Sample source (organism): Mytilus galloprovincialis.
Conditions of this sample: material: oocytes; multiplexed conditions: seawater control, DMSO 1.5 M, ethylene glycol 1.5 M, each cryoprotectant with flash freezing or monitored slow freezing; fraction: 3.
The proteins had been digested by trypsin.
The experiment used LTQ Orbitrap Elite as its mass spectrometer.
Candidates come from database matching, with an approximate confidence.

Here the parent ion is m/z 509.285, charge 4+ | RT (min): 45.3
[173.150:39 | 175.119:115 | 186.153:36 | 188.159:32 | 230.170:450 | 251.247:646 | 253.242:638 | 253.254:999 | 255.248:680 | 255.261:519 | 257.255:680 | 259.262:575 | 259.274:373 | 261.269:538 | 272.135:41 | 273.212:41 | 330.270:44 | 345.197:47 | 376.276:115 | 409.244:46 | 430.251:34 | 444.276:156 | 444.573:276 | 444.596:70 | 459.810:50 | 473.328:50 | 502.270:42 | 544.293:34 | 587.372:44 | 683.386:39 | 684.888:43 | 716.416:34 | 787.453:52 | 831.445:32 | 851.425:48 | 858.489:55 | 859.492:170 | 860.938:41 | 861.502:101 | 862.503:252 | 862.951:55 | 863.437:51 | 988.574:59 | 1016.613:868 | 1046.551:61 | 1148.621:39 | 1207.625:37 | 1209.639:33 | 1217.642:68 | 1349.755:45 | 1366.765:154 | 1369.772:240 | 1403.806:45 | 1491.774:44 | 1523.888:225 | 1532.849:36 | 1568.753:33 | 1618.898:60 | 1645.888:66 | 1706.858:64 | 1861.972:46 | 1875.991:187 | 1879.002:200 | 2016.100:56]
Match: (tmt)-DK(tmt)DNDK(tmt)ENVNR
Estimated probability: 0.90
Other candidates: none
Bonds covered: 6 of 10
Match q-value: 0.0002
From protein: 2-hydroxyacyl-CoA lyase 2 (MGAL_10B059971, A0A8B6GU83)
Location: 288-298
Protein's organism: Mytilus galloprovincialis
Residues the ladder does not order: K2-D3, N4-D5, N8-N10
Fragment assignments:
[173.150:39 <?> | 175.119:115 <y1> | 186.153:36 <?> | 188.159:32 <?> | 230.170:450 <tag ion> | 251.247:646 <?> | 253.242:638 <?> | 253.254:999 <?> | 255.248:680 <?> | 255.261:519 <?> | 257.255:680 <?> | 259.262:575 <?> | 259.274:373 <?> | 261.269:538 <?> | 272.135:41 <y2-NH3> | 273.212:41 <?> | 330.270:44 <?> | 345.197:47 <b1> | 376.276:115 <?> | 409.244:46 <b3(2+)> | 430.251:34 <?> | 444.276:156 <?> | 444.573:276 <?> | 444.596:70 <?> | 459.810:50 <?> | 473.328:50 <?> | 502.270:42 <y4> | 544.293:34 <?> | 587.372:44 <?> | 683.386:39 <?> | 684.888:43 <?> | 716.416:34 <?> | 787.453:52 <?> | 831.445:32 <?> | 851.425:48 <?> | 858.489:55 <?> | 859.492:170 <?> | 860.938:41 <?> | 861.502:101 <?> | 862.503:252 <?> | 862.951:55 <?> | 863.437:51 <?> | 988.574:59 <y6> | 1016.613:868 <?> | 1046.551:61 <b5> | 1148.621:39 <?> | 1207.625:37 <?> | 1209.639:33 <?> | 1217.642:68 <y8> | 1349.755:45 <?> | 1366.765:154 <?> | 1369.772:240 <?> | 1403.806:45 <b6> | 1491.774:44 <?> | 1523.888:225 <?> | 1532.849:36 <b7> | 1568.753:33 <?> | 1618.898:60 <?> | 1645.888:66 <?> | 1706.858:64 <?> | 1861.972:46 <?> | 1875.991:187 <?> | 1879.002:200 <?> | 2016.100:56 <?>]